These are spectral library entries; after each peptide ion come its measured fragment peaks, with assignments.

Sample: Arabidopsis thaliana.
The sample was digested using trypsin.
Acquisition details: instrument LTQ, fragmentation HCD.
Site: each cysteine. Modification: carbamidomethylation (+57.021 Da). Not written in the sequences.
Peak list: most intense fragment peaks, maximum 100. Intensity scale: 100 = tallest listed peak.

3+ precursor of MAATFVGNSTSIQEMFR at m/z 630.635
> 101.071|18.4 "Q immonium"
> 104.053|49.2 "M immonium"
> 110.071|17.3
> 111.044|18.3
> 115.087|17.4
> 120.081|68.4 "F immonium"
> 129.102|27.7
> 130.068|21.1
> 130.086|8.5
> 133.086|97.4
> 136.076|39.4
> 141.102|51.1
> 143.081|21.2
> 147.113|28.6
> 155.070|21.4
> 159.092|10.7
> 169.097|41.1
> 171.077|8.4
> 172.072|14.0
> 173.128|32.9
> 175.090|62.6 "a2"
> 175.118|45.8 "y1"
> 177.113|23.2
> 185.164|9.2
> 199.180|20.9
> 200.139|34.3
> 201.123|15.8
> 203.085|62.2 "b2"
> 213.123|45.0
> 215.139|16.5
> 216.097|55.2
> 219.149|18.0
> 221.127|11.8
> 226.118|27.6
> 226.155|22.2
> 227.176|12.3
> 228.134|28.6
> 230.113|24.4
> 237.123|97.9
> 242.149|9.1
> 243.132|9.1
> 244.165|100.0
> 246.090|10.4
> 247.143|12.6
> 249.123|14.2
> 258.109|14.8
> 265.118|22.9
> 270.146|13.6
> 274.122|22.6 "b3"
> 302.150|21.5
> 303.707|8.4
> 305.160|12.8 "y2-NH3"
> 315.166|29.8
> 322.186|24.4 "y2"
> 341.220|11.9
> 345.192|20.0
> 346.664|15.7 "y5-H2O++"
> 357.158|11.3 "b4-H2O"
> 359.174|8.6
> 373.186|19.9
> 375.170|9.0 "b4"
> 444.277|8.9
> 453.227|32.3 "y3"
> 482.254|8.8
> 490.264|9.2
> 504.228|15.0 "b5-H2O"
> 522.240|10.4 "b5"
> 534.264|11.1
> 582.270|53.2 "y4"
> 605.301|11.3
> 619.253|13.3
> 621.307|9.4 "b6"
> 680.885|9.3
> 692.312|11.0 "y5-H2O"
> 693.302|20.0 "y5-NH3"
> 710.328|95.4 "y5"
> 718.398|27.2
> 719.396|32.3
> 789.415|9.6
> 818.453|9.6
> 823.410|35.9 "y6"
> 831.481|11.7
> 832.477|24.1
> 833.463|9.7
> 883.456|10.1
> 910.443|64.4 "y7"
> 918.508|17.9
> 919.512|24.4
> 945.566|26.7
> 946.554|9.5
> 996.539|29.2
> 997.529|16.1
> 1011.494|16.2 "y8"
> 1031.602|10.9
> 1032.607|17.9
> 1044.628|11.1
> 1062.501|9.4
> 1092.576|11.1
> 1098.530|10.8 "y9"
> 1269.588|9.8 "y11"
Probability correct: 0.99

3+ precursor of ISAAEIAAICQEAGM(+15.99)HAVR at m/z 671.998
> 101.071|21.8 "Q immonium"
> 102.055|34.3 "E immonium"
> 104.053|11.2 "M immonium"
> 110.071|15.8 "H immonium"
> 115.087|13.3
> 120.081|93.6
> 129.102|26.4
> 130.086|10.0
> 131.081|11.7
> 133.043|18.8 "C(cam) immonium"
> 133.060|39.7
> 136.075|100.0
> 143.081|23.1
> 143.117|11.1
> 147.113|23.5
> 157.133|12.8
> 159.076|23.7
> 159.091|26.6
> 173.055|24.2
> 173.128|72.6 "a2"
> 175.119|53.4 "y1"
> 182.081|18.2
> 183.112|57.2 "b2-H2O"
> 185.128|19.0
> 185.164|14.8
> 187.071|17.9
> 197.128|14.1
> 200.102|12.5
> 201.088|19.2
> 201.123|81.9 "b2"
> 204.098|15.3
> 213.159|10.0
> 215.139|22.1
> 219.113|12.0
> 229.118|22.5
> 230.113|21.7 "int(SAA)"
> 233.164|65.8
> 237.123|23.4
> 243.133|18.2
> 244.165|13.5 "a3"
> 249.122|35.9
> 249.158|10.0
> 253.166|12.5
> 254.149|56.0 "b3-H2O"
> 256.165|21.3 "int(IAA)"
> 261.159|25.8
> 270.192|12.3
> 272.123|22.9 "int(AAE)"
> 272.161|20.3 "b3"
> 274.187|15.2 "y2"
> 277.117|22.1
> 289.096|15.0
> 302.097|64.8
> 314.170|21.7 "int(AEI)"
> 333.192|20.3
> 341.145|12.8
> 345.224|16.7 "y3"
> 355.198|14.0
> 357.215|11.2
> 359.155|31.9 "int(SAAE)"
> 385.208|21.6 "int(AAEI)"
> 401.165|17.5
> 418.239|33.4
> 454.230|13.8 "b5-H2O"
> 456.244|15.8
> 472.240|21.0 "b5"
> 482.286|13.9 "y4"
> 515.265|23.1
> 517.309|28.4
> 527.285|10.2
> 587.757|25.4 "y10++"
> 588.345|28.9
> 644.297|18.0 "y11++"
> 649.349|14.8
> 679.817|19.9 "y12++"
> 686.336|21.2 "y6"
> 693.385|12.4
> 696.374|18.3
> 715.334|30.9 "y13++"
> 716.414|28.9
> 730.353|11.6
> 732.897|10.8
> 757.375|21.9 "y7"
> 771.881|12.2 "y14++"
> 787.444|17.4
> 809.457|11.6
> 845.379|21.6
> 874.473|28.8
> 886.420|19.7 "y8"
> 944.449|33.7
> 950.477|10.8 "y9-CH4SO"
> 951.457|14.5
> 1014.472|15.9 "y9"
> 1029.543|22.9
> 1043.519|13.5
> 1084.561|39.0
> 1110.505|19.1 "y10-CH4SO"
> 1174.509|30.0 "y10"
> 1287.592|11.4 "y11"
> 1358.626|9.9 "y12"
Probability correct: 0.99

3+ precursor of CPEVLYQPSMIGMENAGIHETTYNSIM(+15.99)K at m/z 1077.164
> 101.071|10.4 "Q immonium"
> 110.071|4.6 "H immonium"
> 120.081|9.0
> 129.102|6.4 "y1-H2O"
> 133.043|6.7 "a1"
> 133.085|11.4
> 136.075|12.2 "Y immonium"
> 147.101|6.2
> 147.113|8.0 "y1"
> 175.119|9.8
> 201.122|6.6 "int(SI)"
> 204.086|7.1
> 216.097|18.1
> 227.102|12.1 "int(PE)"
> 228.133|7.2
> 229.117|5.6 "int(EV)"
> 230.095|4.9 "a2"
> 230.149|7.0 "y2-CH4SO"
> 241.063|6.8
> 242.149|5.6 "int(AGI)"
> 258.090|26.1 "b2"
> 262.086|9.3
> 276.136|6.4 "y2-H2O"
> 292.129|10.1 "int(YQ)"
> 294.147|26.9 "y2"
> 316.131|9.2 "int(PSM)"
> 326.170|26.0 "int(PEV)"
> 357.175|4.6
> 363.166|10.1
> 366.139|4.6
> 370.107|6.5
> 375.202|7.2
> 387.132|100.0 "b3"
> 401.220|4.5
> 429.218|5.5 "int(PSMI)"
> 439.255|10.3 "int(PEVL)"
> 441.180|8.2
> 458.204|26.5 "a4"
> 468.191|7.7 "b4-H2O"
> 469.173|13.5
> 484.238|4.8
> 486.199|77.1 "b4"
> 494.263|7.6 "y4"
> 495.187|5.2
> 571.289|16.3 "a5"
> 581.275|4.6 "b5-H2O"
> 582.260|8.2
> 599.283|48.0 "b5"
> 602.315|7.2 "int(PEVLY)"
> 608.305|7.1 "y5"
> 620.287|6.5 "y10++"
> 734.352|5.6 "a6"
> 746.327|7.1
> 762.347|21.4 "b6"
> 771.364|5.8 "y6"
> 779.373|8.6
> 872.415|6.9 "y7"
> 873.398|6.1
> 875.405|5.1
> 890.409|21.8 "b7"
> 909.459|4.6 "y8-CH4SO"
> 924.428|5.1 "y17-CH4SO++"
> 956.434|8.0 "y17++"
> 973.466|9.1 "y8"
> 1003.503|5.9
> 1012.966|4.5 "y18++"
> 1013.470|7.5 "y18++ isotope"
> 1014.522|4.6
> 1060.483|5.9
> 1071.825|5.5
> 1088.611|10.3
> 1089.602|13.4
> 1094.533|6.9
> 1102.501|8.0 "y9"
> 1126.036|8.7
> 1130.029|6.4
> 1130.515|4.7
> 1138.540|32.2 "y21-CH4SO++"
> 1161.526|5.6 "y21-H2O++"
> 1170.543|47.8 "y21++"
> 1175.564|6.4 "y10-CH4SO"
> 1181.554|4.7
> 1194.049|9.7
> 1202.551|5.7
> 1225.567|5.3 "y22-H2O++"
> 1226.054|16.8 "y22-NH3++"
> 1239.571|12.5 "y10"
> 1284.596|8.2
> 1307.645|4.6
> 1308.664|6.5
> 1309.690|9.3
> 1316.093|7.6 "y23++"
> 1316.595|18.8 "y23++ isotope"
> 1320.628|8.4
> 1372.631|7.3 "y24++"
> 1373.624|8.8
> 1408.752|6.3
> 1409.697|10.4
> 1462.651|12.6
> 1609.846|5.5
Probability correct: 0.99

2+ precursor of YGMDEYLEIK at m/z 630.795
> 101.071|6.7
> 102.055|4.6 "E immonium"
> 104.053|18.9 "M immonium"
> 110.071|17.1
> 113.071|2.4
> 119.049|3.5
> 120.081|33.3
> 129.065|2.7
> 129.102|24.6 "y1-H2O"
> 130.065|5.5
> 130.086|9.4 "y1-NH3"
> 133.043|3.4
> 136.076|100.0 "Y immonium"
> 141.102|3.1
> 143.118|6.5
> 147.113|20.8 "y1"
> 148.075|3.4
> 155.082|2.4
> 156.076|3.8
> 157.133|3.6
> 158.092|2.6
> 159.076|3.4
> 159.092|11.3
> 159.113|22.3
> 166.086|4.9
> 169.097|3.1
> 169.133|4.3
> 171.113|3.8
> 171.149|2.3
> 172.071|3.3
> 173.129|5.7
> 175.086|5.1
> 175.119|10.6
> 183.113|3.2
> 183.149|5.6
> 185.092|2.4
> 185.165|21.8
> 186.088|6.8
> 187.071|2.5
> 187.087|2.5
> 187.108|7.3
> 187.144|4.8
> 193.097|7.5 "a2"
> 197.128|5.1
> 199.180|4.6
> 200.139|4.9
> 201.123|7.0
> 204.134|3.5
> 207.112|4.0
> 211.144|4.0
> 213.160|6.9
> 215.139|9.6
> 217.081|4.6
> 221.092|18.9 "b2"
> 226.082|2.3
> 226.155|2.9
> 227.175|5.0
> 228.134|4.0
> 229.117|4.6
> 242.186|9.1 "y2-H2O"
> 243.133|3.9
> 244.091|3.3
> 244.165|12.4
> 245.076|5.4
> 247.075|2.5
> 258.146|2.9
> 260.196|13.0 "y2"
> 272.171|5.0
> 284.197|3.5
> 288.203|4.2
> 292.131|4.3
> 298.142|3.4
> 299.172|2.6
> 306.159|8.6
> 319.138|2.9
> 371.230|4.9 "y3-H2O"
> 389.238|4.7 "y3"
> 390.177|2.4
> 406.197|3.5 "int(EYL)"
> 408.140|3.5 "int(DEY)"
> 418.752|5.3
> 430.240|7.8
> 467.280|5.6
> 502.324|4.5 "y4"
> 516.297|6.0
> 590.318|3.5
> 613.373|3.6
> 650.260|2.8
> 665.389|5.4 "y5"
> 708.369|4.2
> 719.366|3.1
> 739.451|2.5
> 758.393|5.2
> 794.429|5.5 "y6"
> 833.407|2.4
> 909.454|12.0 "y7"
> 933.554|3.7
> 989.500|2.3
> 1040.492|5.9 "y8"
> 1097.515|12.7 "y9"
Probability correct: 0.99